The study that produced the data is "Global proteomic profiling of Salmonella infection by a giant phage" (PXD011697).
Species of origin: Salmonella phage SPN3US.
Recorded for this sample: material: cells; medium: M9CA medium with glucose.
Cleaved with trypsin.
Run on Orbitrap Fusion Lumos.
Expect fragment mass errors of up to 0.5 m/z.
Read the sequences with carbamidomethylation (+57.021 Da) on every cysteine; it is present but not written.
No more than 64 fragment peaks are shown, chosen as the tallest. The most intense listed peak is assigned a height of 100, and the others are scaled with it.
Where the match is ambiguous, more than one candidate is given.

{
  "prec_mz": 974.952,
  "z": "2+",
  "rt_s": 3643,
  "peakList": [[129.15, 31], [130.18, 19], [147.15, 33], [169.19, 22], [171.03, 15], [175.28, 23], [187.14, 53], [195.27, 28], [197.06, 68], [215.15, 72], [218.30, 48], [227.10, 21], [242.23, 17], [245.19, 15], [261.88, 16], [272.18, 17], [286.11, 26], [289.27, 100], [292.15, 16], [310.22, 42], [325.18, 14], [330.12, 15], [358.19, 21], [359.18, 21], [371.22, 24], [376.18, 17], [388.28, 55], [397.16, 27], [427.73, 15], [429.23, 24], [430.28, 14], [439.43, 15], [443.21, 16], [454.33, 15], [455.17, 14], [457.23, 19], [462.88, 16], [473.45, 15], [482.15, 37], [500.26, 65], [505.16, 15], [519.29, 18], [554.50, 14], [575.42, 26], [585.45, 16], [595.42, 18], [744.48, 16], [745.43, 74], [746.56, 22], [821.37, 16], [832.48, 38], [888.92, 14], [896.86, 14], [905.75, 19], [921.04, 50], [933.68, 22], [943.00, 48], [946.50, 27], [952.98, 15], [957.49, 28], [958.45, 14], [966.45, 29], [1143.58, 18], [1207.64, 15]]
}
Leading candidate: [Acetyl]-ATIDGLENM[Oxidation]NSPEMVAAK (likely, 80%)
Measured neutral mass: 1947.889 Da
What each peak is: 147.15: y1 | 218.30: y2 | 289.27: y3 | 388.28: y4 | 519.29: y5 | 745.43: y7 | 832.48: y8 | 946.50: y9 | 1207.64: y11 | 215.15: b2 | 443.21: b4 | 500.26: b5 | 129.15: y1-H2O | 272.18: y3-NH3 | 371.22: y4-NH3 | 197.06: b2-H2O | 310.22: b3-H2O | 187.14: a2 | 585.45: a6 | 595.42: b6-H2O or y11-H2O^2 | 746.56: y7+i